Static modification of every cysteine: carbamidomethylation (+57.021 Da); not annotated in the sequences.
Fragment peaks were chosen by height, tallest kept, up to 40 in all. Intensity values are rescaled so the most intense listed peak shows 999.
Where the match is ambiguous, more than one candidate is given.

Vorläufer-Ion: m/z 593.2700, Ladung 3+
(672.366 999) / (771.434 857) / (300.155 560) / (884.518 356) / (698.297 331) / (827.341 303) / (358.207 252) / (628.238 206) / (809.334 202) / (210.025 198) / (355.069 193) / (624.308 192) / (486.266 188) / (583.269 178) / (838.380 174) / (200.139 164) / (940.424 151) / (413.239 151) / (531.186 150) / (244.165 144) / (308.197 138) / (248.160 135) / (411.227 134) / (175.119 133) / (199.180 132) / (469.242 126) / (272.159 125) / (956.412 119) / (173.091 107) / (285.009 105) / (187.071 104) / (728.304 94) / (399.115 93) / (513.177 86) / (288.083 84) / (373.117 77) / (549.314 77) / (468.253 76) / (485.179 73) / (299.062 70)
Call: ASCPDPPIIEN[Deamidated]GDYTK [0.99]
Modifications: deamidation on N11 | Molecular formula: C76H116N18O29S | Precursor mass error: +0.3 ppm | Bonds covered: 8 of 15 | Source protein: Complement factor H (LOC106595673, A0ABM3CBC1) | Protein positions: 695-710
Identified fragments: 248.160 (y2) | 411.227 (y3) | 583.269 (y5) | 698.297 (y6) | 827.341 (y7) | 940.424 (y8) | 624.308 (y11²⁺) | 531.186 (b5) | 628.238 (b6) | 838.380 (b8) | 809.334 (y7-H2O) | 513.177 (b5-H2O) | 288.083 (internal N[Deamidated]GD) | 308.197 (internal PPI) | 373.117 (internal CPD)

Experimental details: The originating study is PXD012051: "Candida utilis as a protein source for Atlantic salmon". Source species: Salmo salar. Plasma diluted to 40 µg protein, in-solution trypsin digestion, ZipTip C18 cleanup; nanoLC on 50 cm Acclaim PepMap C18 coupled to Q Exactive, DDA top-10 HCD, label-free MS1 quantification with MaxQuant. The sample: material: blood plasma. Enzyme used for proteolysis: trypsin. The peptides were measured on Q Exactive.